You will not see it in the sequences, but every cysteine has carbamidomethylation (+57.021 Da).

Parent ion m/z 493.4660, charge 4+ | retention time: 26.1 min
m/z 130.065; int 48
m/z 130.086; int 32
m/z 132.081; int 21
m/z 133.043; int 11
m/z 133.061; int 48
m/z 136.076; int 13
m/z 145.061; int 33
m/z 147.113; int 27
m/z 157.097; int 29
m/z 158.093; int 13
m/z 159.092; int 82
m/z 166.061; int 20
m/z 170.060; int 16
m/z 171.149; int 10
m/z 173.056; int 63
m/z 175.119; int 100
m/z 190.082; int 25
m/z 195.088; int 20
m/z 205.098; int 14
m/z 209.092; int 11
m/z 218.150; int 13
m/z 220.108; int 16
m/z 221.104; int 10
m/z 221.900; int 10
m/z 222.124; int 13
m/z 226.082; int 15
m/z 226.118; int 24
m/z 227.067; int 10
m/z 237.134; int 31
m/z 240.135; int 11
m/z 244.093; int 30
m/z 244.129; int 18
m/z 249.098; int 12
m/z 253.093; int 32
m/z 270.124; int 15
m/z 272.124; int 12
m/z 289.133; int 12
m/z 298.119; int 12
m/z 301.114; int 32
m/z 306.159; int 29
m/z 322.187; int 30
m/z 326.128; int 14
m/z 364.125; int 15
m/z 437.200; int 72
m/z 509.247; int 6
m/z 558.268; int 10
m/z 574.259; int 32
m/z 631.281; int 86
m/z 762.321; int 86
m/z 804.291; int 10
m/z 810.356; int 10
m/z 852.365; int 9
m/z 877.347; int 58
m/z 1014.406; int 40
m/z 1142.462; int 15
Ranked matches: {"VGDQWDKQHDMGHMMR": "firm, 99%"}
PTMs: none
Chemical formula: C81H123N27O25S3
Precursor mass error: +0.2 ppm
Share of listed intensity explained: 62%
Bond coverage: 11 of 15
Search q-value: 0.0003
Residues the ladder does not order: V1-G2, Q4-K7
Fragment matches: y1 175.119; y5 631.281; y6 762.321; imm W 159.092; y3 437.200; int(GD) 173.056; y7 877.347; y8 1014.406; int(GD-CO) 145.061; int(HD) 253.093; y4 574.259; int(GDQ) 301.114; int(DQ) 244.093; b2 157.097; y2 306.159; int(GH) 195.088; a3 244.129; y9 1142.462; int(MGH) 326.128; y1-NH3 158.093; b3 272.124; y2-NH3 289.133; int(QWDK) 558.268; int(DKQH) 509.247

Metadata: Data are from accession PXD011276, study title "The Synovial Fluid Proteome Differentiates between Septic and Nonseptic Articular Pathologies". Biological source: Equus caballus. For digestion, trypsin was used. Acquired on Q Exactive.